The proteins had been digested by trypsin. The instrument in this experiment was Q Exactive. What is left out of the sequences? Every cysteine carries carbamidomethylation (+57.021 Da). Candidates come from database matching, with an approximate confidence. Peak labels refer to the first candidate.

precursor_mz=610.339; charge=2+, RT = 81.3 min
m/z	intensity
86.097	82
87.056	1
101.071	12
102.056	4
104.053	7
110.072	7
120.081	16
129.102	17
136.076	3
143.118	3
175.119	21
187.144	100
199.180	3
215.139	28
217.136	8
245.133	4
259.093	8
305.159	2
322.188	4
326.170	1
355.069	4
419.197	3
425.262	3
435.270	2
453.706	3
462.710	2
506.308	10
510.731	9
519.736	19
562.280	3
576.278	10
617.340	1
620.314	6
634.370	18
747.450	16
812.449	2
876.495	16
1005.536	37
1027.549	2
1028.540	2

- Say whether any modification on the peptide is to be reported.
  No, nothing to report.

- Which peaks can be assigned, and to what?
  86.097: imm L/I | 101.071: imm Q | 102.056: imm E | 120.081: imm F | 175.119: y1 | 187.144: a2 | 215.139: b2 | 259.093: internal EE | 305.159: y2-NH3 | 322.188: y2 | 326.170: b3-H2O | 435.270: y3 | 506.308: y4 | 617.340: y5-NH3 | 634.370: y5 | 747.450: y6 | 876.495: y7 | 1005.536: y8 | 1027.549: b9-H2O | 1028.540: b9-NH3

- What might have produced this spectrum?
  TLEEIQALFR [0.99]